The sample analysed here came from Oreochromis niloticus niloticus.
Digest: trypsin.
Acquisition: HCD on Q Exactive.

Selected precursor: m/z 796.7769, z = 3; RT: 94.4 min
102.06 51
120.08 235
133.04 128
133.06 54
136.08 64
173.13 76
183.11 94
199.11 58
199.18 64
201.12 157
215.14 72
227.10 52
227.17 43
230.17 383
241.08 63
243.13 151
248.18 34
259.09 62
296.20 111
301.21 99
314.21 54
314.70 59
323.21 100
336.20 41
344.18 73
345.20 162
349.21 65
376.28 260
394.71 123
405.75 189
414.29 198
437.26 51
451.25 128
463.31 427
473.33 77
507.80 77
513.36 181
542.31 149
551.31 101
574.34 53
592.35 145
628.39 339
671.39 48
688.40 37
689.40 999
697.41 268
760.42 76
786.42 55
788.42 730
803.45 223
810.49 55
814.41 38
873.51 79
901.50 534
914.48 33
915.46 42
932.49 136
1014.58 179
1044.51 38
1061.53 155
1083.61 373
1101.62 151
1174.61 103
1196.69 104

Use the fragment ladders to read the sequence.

Precursor at m/z 796.7769 and 3+, hence neutral mass 2387.309 Da.

y ladder, starting at 19.018 for water plus a proton, read from the C-terminus:
y1 376.28: +357.26 = K(+229.16)
y2 463.31: +87.03 = S
y3 592.35: +129.04 = E
y4 689.40: +97.05 = P
y5 803.45: +114.05 = N
y6 932.49: +129.04 = E
y7 1061.53: +129.04 = E
y8 1174.61: +113.08 = L/I
MH+ - last y ion: 1213.71 = residues not identified by this step

From a start of one proton (1.007), the b ions read from the N-terminal end:
b1 301.21: +300.20 = A with the terminal +229.16
b2 414.29: +113.08 = L/I
b3 513.36: +99.07 = V
b4 628.39: +115.03 = D
b5 788.42: +160.03 = C(+57.02)
b6 901.50: +113.08 = L/I
b7 1014.58: +113.08 = L/I
b8 1101.62: +87.04 = S

The complement of y 1174.61 lies 113.09 from b 1101.62: L/I

Peptide matched to the spectrum: (tmt)-AIVDC(cam)IISIIEENPESK(tmt), computed mass 2387.302 Da. The ladders do not distinguish L from I.

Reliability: secure
Annotation: 689.40: y4, 788.42: b5, 901.50: b6, 463.31: y2, 230.17: whole tag, 1083.61: b8-H2O, 628.39: b4, 376.28: y1, 803.45: y5, 414.29: b2, 513.36: b3, 1014.58: b7, 345.20: y4++, 201.12: internal-IS, 1061.53: y7, 1101.62: b8, 243.13: internal-IE, 592.35: y3, 932.49: y6, 133.04: immonium C(cam), 296.20: internal-IIS-H2O, 1196.69: b9-H2O, 1174.61: y8, 301.21: b1, 183.11: internal-IS-H2O, 873.51: a6, 760.42: a5, 173.13: internal-IS-CO, 215.14: internal-IE-CO, 199.18: internal-II-CO, 241.08: internal-EE-H2O, 259.09: internal-EE, 199.11: internal-PE-CO, 786.42: y5-NH3, 314.21: internal-IIS, 574.34: y3-H2O, 227.10: internal-PE, 102.06: immonium E, 671.39: y4-H2O, 227.17: internal-II, 915.46: y6-NH3, 336.20: y4-H2O++, 1044.51: y7-NH3, 914.48: y6-H2O